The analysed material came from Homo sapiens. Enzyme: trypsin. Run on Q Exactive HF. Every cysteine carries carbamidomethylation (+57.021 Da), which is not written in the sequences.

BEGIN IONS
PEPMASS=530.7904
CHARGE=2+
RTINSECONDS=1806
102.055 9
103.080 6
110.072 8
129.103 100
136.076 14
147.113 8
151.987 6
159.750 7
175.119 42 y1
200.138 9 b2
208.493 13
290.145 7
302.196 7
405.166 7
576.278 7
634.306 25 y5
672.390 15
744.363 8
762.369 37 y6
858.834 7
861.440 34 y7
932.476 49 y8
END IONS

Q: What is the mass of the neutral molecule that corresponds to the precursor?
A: The neutral mass is 1059.566 Da, from (m/z − 1.00728) × 2.

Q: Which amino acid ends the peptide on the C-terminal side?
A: Residue: arginine (R).

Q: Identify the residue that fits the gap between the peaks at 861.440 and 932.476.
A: The gap comes to 71.036. The residue that fits is alanine (A), residue mass 71.037.

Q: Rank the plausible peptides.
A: KAVQAMWAR
How sure: 0.99

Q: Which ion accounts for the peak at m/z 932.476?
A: Peak m/z 932.476 -> y8: the last 8 residues (AVQAMWAR), charge 1+.